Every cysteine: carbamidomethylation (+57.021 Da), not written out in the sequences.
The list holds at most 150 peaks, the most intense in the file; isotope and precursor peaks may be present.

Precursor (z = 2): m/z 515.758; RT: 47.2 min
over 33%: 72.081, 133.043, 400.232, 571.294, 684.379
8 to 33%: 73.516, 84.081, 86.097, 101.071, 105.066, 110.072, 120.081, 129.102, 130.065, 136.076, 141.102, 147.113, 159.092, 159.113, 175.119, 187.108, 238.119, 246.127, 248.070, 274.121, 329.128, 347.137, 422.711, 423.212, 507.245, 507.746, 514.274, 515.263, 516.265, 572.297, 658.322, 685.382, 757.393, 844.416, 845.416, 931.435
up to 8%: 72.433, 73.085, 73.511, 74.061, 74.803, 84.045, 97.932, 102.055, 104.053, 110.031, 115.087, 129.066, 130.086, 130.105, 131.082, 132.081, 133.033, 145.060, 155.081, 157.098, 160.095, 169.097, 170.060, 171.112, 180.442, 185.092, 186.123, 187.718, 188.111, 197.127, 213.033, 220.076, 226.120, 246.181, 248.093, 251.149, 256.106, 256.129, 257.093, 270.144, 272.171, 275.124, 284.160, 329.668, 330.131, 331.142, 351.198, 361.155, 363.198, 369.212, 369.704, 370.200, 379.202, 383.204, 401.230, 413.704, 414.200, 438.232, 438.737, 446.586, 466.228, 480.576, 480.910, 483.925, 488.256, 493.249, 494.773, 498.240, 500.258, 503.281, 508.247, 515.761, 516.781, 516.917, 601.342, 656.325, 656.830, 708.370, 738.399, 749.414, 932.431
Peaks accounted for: 175.12 -> y1 +R, 400.23 -> y3 +PQ, 571.29 -> y5 +GN, 684.38 -> y6 +L, 844.42 -> y7 +C, 422.71 -> y7^2, 931.44 -> y8 +S, 466.23 -> y8^2, 187.11 -> b2 +VS, 347.14 -> b3 +C, 383.20 -> y3-NH3, 414.20 -> y7-NH3^2, 169.10 -> b2-H2O, 329.13 -> b3-H2O, 159.11 -> a2, 507.25 -> parent-NH3^2, 515.76 -> parent^2, 171.11 -> internal LG, 220.08 -> internal SC-CO, 226.12 -> internal PQ, 246.13 -> internal CL-CO, 248.07 -> internal SC, 274.12 -> internal CL, 331.14 -> internal CLG, 361.16 -> internal SCL, 72.08 -> immonium V, 84.05 -> immonium Q-NH3, 86.10 -> immonium L/I, 101.07 -> immonium Q, 133.04 -> immonium C(cam), 73.09 -> immonium V isotope, 188.11 -> b2 isotope, 275.12 -> internal CL isotope, 330.13 -> b3-H2O isotope, 423.21 -> y7^2 isotope, 507.75 -> parent-NH3^2 isotope, 508.25 -> parent-NH3^2 2nd isotope, 572.30 -> y5 isotope, 685.38 -> y6 isotope, 845.42 -> y7 isotope, 932.43 -> y8 isotope
Putative peptide: VSCLGNPQR
Probability correct: 98%
Modifications: only the fixed ones; Molecular formula: C41H71N15O14S; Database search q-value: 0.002; Order taken from the database: G5-N6, P7-Q8

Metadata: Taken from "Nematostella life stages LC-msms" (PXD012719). The sample under study is from Nematostella vectensis. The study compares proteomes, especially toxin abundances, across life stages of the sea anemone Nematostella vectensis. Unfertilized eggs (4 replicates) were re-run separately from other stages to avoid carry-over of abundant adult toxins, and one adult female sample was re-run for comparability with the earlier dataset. Digestion: trypsin. Fragmentation was carried out by HCD, with Q Exactive as the instrument.